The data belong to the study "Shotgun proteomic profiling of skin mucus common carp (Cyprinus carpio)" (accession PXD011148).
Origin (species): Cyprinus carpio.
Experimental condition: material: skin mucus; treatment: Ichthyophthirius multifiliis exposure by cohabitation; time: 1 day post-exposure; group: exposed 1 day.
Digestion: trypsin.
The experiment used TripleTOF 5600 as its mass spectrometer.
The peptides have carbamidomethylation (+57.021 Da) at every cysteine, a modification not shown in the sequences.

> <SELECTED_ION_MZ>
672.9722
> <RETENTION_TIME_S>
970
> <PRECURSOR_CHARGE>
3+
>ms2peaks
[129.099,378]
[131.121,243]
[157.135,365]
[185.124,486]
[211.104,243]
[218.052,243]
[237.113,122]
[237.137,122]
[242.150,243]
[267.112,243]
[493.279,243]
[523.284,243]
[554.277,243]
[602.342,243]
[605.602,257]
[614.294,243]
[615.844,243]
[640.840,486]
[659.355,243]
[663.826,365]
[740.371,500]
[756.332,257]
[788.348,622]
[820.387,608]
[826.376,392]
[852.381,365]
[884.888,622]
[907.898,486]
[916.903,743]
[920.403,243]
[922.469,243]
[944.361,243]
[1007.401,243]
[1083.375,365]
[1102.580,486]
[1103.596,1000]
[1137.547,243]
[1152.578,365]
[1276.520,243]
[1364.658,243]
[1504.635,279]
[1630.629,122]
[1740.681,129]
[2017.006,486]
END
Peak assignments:
- y_4, 493.28
- y_7, 826.38
- y_12, 1504.64
- y_13^2, 788.35
- y_14^2, 852.38
- y_15^2, 916.90
- y_15-H2O^2, 907.90
- a_2, 157.14
Possible sequences: {"LAEQAERYDDM[Oxidation]ADSMKK": "highly likely, 85%", "LAEQAERYDDMADSM[Oxidation]KK": "less likely, 5%"}
Localization is not certain.
Chemical formula: C82H133N23O32S2 | Theoretical neutral mass: 2015.8928 Da | Precursor error: +1.0 ppm | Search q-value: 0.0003